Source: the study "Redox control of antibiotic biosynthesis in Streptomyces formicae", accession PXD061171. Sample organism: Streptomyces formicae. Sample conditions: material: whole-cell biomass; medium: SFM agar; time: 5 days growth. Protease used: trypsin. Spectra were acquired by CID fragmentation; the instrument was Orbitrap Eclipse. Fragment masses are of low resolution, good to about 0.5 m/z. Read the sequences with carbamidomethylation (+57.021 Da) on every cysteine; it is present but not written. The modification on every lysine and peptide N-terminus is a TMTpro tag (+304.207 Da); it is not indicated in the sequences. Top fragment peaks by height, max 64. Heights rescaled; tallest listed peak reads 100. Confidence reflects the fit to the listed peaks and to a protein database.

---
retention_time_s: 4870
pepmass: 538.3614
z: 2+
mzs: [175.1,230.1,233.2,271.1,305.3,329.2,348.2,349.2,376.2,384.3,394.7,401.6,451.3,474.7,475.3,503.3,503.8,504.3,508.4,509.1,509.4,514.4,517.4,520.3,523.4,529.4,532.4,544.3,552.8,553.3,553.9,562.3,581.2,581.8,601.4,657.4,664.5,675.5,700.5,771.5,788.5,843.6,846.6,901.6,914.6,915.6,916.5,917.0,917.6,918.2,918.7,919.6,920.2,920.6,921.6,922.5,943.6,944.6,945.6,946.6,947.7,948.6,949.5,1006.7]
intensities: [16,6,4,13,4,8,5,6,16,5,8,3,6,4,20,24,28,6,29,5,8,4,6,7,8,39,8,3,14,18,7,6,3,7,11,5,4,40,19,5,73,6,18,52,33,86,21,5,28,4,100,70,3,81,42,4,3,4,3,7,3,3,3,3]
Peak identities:
175.1	y(1) +R
514.4	y(4) +LLL
601.4	y(5) +S
700.5	y(6) +V
376.2	b(1) +A
475.3	b(2) +V
562.3	b(3) +S
675.5	b(4) +L
788.5	b(5) +L
901.6	b(6) +L
271.1	y(2)-NH3
384.3	y(3)-NH3
544.3	b(3)-H2O
657.4	b(4)-H2O
348.2	a(1)
529.4	parent-H2O^2
Proposed peptides: {"AVSLLLR": "95%"}
Molecular formula: C43[13C]7H91N11[15N]2O12
Calculated monoisotopic mass: 1074.7086 Da
Share of listed intensity explained: 30%
Bond coverage: 6 of 6
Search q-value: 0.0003
Neutral mass: 1074.708 Da